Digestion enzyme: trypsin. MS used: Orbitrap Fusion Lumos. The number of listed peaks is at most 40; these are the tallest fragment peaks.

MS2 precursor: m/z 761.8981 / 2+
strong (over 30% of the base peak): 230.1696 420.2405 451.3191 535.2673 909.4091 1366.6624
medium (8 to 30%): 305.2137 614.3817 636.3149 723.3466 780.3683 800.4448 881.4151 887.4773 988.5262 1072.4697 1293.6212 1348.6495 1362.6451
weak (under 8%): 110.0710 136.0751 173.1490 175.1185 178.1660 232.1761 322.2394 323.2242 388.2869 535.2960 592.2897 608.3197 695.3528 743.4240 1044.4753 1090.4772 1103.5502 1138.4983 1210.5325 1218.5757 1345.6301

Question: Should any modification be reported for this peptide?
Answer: Yes, the peptide is modified: a TMTpro tag on the N-terminus, deamidation on N1 and a TMTpro tag on K8.

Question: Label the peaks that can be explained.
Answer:
m/z 136.0751: immonium Y
m/z 305.2137: cleaved tag
m/z 420.2405: b1
m/z 451.3191: y1
m/z 535.2673: b2
m/z 608.3197: a3
m/z 614.3817: y2
m/z 636.3149: b3
m/z 695.3528: a4
m/z 723.3466: b4
m/z 743.4240: y3
m/z 780.3683: b5
m/z 800.4448: y4
m/z 881.4151: a6
m/z 887.4773: y5
m/z 909.4091: b6
m/z 988.5262: y6
m/z 1044.4753: a7
m/z 1072.4697: b7
m/z 1103.5502: y7

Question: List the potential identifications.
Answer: [TMTpro]-N[Deamidated]DTSGEYK[TMTpro] - 99%

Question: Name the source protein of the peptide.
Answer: Annexin A6 (Anxa6, P14824), residues 307 to 314 (not unique: other genes encoding it, 1).

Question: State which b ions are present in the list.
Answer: b1, b2, b3, b4, b5, b6 and b7.

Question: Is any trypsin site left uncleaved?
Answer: No.

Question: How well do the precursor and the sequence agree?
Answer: Theoretical m/z 761.8977; mass error +0.6 ppm.